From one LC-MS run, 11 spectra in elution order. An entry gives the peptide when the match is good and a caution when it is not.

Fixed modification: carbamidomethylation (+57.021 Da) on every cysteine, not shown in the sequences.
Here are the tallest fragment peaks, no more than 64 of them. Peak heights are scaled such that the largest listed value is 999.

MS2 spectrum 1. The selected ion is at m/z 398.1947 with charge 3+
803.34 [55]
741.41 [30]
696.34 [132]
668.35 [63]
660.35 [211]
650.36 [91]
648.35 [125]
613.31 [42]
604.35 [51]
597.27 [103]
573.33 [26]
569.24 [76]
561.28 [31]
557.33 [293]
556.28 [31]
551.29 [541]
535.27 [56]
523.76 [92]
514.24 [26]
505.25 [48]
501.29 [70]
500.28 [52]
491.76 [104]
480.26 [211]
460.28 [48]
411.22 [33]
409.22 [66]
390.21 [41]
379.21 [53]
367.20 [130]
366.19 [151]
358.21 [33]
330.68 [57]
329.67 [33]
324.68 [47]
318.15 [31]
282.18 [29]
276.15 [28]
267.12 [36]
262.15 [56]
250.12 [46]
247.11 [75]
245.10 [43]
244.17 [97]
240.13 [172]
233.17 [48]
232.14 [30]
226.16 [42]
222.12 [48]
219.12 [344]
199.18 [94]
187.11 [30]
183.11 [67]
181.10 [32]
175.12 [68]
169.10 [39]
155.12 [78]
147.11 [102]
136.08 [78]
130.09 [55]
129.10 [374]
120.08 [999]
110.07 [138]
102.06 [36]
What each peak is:
175.12	y1
262.15	y2
390.21	y3
561.28	y6
660.35	y7
330.68	y7^2
523.76	y11-H2O^2
136.08	immonium Y
Leading candidate: QPSYGVGGGQSR - weak

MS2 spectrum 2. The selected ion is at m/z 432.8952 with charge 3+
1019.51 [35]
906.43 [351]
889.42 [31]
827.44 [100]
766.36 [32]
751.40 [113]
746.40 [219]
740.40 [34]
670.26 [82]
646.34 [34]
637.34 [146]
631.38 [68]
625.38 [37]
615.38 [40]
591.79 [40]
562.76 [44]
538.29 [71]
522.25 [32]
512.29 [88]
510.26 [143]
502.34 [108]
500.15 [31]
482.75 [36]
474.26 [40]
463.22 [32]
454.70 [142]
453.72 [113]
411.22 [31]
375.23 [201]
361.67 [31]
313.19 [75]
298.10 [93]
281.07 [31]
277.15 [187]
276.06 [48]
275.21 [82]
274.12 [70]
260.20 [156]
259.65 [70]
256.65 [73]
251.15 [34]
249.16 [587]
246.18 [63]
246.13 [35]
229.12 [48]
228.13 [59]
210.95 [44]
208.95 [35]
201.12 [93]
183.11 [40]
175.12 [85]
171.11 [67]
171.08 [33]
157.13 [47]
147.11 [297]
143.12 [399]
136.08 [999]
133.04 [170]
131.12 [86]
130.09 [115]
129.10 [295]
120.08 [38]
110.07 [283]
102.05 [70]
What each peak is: no assignments
Leading candidate: unidentified

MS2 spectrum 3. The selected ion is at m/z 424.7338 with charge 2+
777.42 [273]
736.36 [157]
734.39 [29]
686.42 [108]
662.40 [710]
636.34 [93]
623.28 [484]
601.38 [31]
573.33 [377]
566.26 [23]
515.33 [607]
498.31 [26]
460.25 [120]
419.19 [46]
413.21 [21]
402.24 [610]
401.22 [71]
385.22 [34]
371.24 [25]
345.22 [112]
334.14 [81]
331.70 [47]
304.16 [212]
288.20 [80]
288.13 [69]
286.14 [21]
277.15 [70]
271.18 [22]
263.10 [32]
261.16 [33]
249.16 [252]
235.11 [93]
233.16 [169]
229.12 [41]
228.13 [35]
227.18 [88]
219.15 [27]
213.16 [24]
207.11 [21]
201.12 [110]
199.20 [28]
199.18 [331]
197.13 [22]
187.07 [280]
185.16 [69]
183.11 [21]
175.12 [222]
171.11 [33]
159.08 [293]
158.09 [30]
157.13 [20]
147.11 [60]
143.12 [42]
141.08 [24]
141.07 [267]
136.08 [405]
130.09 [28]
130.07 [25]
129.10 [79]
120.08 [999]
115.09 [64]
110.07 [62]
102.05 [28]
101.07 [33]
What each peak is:
175.12	y1
288.20	y2
402.24	y3
515.33	y4
662.40	y5
331.70	y5^2
777.42	y6
187.07	b2
334.14	b3
158.09	y1-NH3
271.18	y2-NH3
385.22	y3-NH3
498.31	y4-NH3
159.08	a2
228.13	internal-LN
233.16	internal-FL-CO
235.11	internal-DF-CO
261.16	internal-FL
263.10	internal-DF
120.08	immonium F
Leading candidate: ADFLNLR - strong
Calculated monoisotopic mass: 847.4552 Da; Explained intensity: 52%

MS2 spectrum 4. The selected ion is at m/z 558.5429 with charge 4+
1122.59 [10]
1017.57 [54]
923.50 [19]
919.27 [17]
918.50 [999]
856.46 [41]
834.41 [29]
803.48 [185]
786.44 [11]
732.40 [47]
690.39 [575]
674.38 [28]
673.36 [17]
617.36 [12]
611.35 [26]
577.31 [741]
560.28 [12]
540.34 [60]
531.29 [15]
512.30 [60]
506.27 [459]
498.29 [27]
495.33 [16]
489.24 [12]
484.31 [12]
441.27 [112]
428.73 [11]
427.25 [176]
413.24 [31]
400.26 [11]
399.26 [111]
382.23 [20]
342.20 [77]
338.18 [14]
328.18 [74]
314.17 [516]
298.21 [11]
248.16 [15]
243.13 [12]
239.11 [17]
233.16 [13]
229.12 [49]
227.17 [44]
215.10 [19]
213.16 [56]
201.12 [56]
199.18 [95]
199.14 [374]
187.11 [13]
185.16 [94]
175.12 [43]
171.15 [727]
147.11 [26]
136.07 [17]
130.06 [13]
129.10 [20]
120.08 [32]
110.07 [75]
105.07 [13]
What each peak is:
147.11	y1
248.16	y2
531.29	y4
856.46	y7
428.73	y7^2
834.41	y14^2
227.17	b2
129.10	y1-H2O
199.18	a2
110.07	immonium H
120.08	immonium F
Leading candidate: LLVTHPEFATEHPDLPWTK - moderate

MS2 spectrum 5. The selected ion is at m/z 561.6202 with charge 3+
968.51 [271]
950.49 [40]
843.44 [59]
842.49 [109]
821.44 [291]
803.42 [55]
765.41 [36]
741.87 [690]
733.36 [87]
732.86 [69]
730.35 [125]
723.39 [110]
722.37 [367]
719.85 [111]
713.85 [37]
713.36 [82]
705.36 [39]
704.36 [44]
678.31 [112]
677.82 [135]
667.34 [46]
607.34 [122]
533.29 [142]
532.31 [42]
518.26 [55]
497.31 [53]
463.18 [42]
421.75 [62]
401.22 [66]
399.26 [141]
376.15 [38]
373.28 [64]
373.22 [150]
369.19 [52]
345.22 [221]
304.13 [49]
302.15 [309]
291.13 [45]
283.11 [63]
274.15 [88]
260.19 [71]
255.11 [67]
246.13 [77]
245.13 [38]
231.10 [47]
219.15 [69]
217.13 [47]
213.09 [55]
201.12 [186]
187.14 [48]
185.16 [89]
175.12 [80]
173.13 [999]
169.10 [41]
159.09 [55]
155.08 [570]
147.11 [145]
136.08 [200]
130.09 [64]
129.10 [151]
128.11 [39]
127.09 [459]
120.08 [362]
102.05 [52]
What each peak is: no assignments
Leading candidate: no confident match

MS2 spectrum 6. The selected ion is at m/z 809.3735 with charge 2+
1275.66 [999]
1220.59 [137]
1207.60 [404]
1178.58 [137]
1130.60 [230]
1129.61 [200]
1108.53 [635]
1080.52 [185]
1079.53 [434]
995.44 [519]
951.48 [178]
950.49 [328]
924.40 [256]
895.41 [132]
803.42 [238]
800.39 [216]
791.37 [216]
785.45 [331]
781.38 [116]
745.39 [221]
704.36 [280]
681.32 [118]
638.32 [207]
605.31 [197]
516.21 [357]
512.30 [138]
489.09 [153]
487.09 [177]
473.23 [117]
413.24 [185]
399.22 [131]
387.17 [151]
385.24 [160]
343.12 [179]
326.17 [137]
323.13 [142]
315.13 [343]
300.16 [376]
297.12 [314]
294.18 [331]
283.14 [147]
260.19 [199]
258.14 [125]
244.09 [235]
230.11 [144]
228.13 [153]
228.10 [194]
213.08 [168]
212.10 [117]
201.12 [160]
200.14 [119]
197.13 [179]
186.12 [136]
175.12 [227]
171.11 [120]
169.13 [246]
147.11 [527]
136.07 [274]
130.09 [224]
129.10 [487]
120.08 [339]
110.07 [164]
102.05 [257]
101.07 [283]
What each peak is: no assignments
Leading candidate: no peptide assigned

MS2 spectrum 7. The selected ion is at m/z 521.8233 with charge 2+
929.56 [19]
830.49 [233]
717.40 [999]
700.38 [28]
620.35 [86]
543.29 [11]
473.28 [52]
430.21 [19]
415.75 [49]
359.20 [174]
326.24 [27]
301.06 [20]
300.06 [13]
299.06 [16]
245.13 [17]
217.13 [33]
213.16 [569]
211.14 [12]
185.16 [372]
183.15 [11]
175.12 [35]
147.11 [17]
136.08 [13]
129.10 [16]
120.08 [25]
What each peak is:
175.12	y1
473.28	y4
620.35	y5
717.40	y6
359.20	y6^2
830.49	y7
415.75	y7^2
929.56	y8
213.16	b2
326.24	b3
700.38	y6-NH3
185.16	a2
183.15	internal-IP-CO
211.14	internal-IP
217.13	internal-PF-CO
245.13	internal-PF
430.21	internal-PFNA
543.29	internal-PFNAI
120.08	immonium F
Leading candidate: LVIPFNAIR - strong
Calculated monoisotopic mass: 1041.6335 Da; Explained intensity: 97%

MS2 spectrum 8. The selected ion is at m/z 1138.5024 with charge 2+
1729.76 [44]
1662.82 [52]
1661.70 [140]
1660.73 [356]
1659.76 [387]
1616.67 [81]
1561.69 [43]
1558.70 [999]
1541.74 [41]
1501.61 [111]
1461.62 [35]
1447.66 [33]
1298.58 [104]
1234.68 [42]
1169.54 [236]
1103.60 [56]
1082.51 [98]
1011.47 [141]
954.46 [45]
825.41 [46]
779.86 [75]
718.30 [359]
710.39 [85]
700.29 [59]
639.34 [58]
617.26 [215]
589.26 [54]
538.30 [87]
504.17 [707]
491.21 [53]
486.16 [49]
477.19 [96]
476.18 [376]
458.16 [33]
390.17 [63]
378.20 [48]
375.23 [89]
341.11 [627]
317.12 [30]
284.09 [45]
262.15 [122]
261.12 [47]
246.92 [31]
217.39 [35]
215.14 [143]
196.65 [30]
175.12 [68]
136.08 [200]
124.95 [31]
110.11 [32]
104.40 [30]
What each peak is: no assignments
Leading candidate: not identified

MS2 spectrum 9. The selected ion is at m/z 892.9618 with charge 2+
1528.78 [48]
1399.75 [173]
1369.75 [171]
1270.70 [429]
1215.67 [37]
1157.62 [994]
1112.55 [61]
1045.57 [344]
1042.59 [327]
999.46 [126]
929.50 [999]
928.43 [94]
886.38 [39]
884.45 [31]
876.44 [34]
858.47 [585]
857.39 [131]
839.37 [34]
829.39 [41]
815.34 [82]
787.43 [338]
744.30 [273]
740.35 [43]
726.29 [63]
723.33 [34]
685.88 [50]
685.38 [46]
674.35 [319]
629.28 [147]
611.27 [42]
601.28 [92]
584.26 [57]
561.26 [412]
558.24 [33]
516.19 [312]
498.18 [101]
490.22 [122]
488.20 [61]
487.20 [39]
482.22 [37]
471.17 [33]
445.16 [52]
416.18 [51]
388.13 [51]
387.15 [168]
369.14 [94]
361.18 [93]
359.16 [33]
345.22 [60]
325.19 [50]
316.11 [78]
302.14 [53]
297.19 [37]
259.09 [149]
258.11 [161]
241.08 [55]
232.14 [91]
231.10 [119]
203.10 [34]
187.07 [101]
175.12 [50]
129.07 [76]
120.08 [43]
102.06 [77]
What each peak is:
175.12	y1
232.14	y2
361.18	y3
490.22	y4
561.26	y5
674.35	y6
787.43	y7
858.47	y8
929.50	y9
1042.59	y10
1157.62	y11
1270.70	y12
129.07	b2
258.11	b3
387.15	b4
369.14	b4-H2O
498.18	b5-NH3
611.27	b6-NH3
726.29	b7-NH3
359.16	a4
884.45	precursor-NH3^2
187.07	internal-GE
231.10	internal-EE-CO
241.08	internal-EE-H2O
259.09	internal-EE
316.11	internal-GEE
102.06	immonium E
Leading candidate: AGEEQIDIAALIAEEGR - strong
Calculated monoisotopic mass: 1783.8952 Da; Explained intensity: 66%; Protein match: Peptidase M3 (GR204_16060, A0A6P0B9A1)

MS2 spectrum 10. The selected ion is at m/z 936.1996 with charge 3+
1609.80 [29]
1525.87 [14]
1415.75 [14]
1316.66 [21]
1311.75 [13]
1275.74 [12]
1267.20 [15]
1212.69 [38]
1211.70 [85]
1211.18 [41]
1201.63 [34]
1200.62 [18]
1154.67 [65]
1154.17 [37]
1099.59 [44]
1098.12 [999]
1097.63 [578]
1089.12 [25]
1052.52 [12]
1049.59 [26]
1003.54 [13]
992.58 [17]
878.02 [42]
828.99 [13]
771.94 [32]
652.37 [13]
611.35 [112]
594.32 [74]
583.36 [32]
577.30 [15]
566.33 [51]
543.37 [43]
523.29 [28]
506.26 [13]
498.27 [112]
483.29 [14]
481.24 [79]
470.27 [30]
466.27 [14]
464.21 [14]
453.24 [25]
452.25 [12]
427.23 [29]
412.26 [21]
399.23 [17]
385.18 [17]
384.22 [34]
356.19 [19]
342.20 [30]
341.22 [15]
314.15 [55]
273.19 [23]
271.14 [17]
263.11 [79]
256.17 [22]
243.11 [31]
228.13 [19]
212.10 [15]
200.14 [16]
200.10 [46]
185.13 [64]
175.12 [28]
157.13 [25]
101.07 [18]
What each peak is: no assignments
Leading candidate: not identified

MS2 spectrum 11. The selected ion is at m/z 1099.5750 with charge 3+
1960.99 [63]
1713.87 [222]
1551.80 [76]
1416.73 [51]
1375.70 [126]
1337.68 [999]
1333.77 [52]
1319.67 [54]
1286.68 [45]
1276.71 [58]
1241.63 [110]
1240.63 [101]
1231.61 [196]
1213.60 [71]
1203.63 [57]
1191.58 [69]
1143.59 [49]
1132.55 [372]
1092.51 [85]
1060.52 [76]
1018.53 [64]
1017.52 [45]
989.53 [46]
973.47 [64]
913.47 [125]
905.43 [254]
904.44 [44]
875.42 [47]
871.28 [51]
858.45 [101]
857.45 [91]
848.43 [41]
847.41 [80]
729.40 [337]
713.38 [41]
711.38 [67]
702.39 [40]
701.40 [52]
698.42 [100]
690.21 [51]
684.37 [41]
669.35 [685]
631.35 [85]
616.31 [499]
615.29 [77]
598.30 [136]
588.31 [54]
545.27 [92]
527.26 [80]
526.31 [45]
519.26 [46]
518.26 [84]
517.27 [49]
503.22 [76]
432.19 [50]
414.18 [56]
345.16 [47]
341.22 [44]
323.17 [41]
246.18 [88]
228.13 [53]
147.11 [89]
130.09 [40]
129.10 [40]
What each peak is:
147.11	y1
246.18	y2
698.42	y7
858.45	y8
973.47	y9
1143.59	y11
1240.63	y12
1337.68	y13
669.35	y13^2
1551.80	y15
345.16	b3
432.19	b4
545.27	b5
616.31	b6
729.40	b7
129.10	y1-H2O
130.09	y1-NH3
1319.67	y13-H2O
1017.52	y20-NH3^2
414.18	b4-H2O
527.26	b5-H2O
598.30	b6-H2O
711.38	b7-H2O
701.40	a7
518.26	internal-PASYV
631.35	internal-PASYVL
1241.63	y12 13C
Leading candidate: AICSLAIPASYVLTDGLDVPPGLDCPGQAVVK - strong
Calculated monoisotopic mass: 3295.6832 Da; Explained intensity: 58%

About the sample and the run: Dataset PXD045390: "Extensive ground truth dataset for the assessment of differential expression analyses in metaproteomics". The enzyme used for digestion was trypsin. Tandem mass spectra were obtained on Orbitrap Exploris 480 by means of HCD fragmentation.